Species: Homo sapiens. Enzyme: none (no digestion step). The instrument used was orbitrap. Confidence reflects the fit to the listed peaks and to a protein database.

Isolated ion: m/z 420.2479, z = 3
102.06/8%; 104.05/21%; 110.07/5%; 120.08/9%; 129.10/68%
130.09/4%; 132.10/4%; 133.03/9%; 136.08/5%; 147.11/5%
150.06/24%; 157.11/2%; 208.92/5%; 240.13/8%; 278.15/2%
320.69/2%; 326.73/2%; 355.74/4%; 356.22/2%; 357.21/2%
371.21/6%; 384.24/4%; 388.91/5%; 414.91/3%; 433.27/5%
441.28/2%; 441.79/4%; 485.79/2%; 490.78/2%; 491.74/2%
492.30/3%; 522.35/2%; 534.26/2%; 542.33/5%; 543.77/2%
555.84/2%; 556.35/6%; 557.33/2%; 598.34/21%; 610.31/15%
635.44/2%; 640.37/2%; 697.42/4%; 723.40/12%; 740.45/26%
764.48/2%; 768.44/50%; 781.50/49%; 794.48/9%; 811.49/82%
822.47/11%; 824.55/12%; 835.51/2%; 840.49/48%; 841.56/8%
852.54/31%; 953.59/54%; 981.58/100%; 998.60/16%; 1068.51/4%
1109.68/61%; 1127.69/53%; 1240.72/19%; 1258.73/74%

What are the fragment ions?
y1 +M 150.06; y2 +K 278.15; b2(2+) +RR 157.11; b5(2+) +IIL 326.73; b6 +E 781.50; b7 +A 852.54; b8 +E 981.58; b9 +K 1109.68; b4-NH3 522.35; b5-NH3 635.44; b6-NH3 764.48; b7-NH3 835.51; a7 824.55; a8 953.59; precursor 1258.73; imm E 102.06; imm M 104.05

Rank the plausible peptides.
* RRIILEAEKM (99%)

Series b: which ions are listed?
b2, b5, b6, b7, b8 and b9.

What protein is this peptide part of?
GTP-binding protein Rheb (RHEB, Q15382), residues 161 to 170.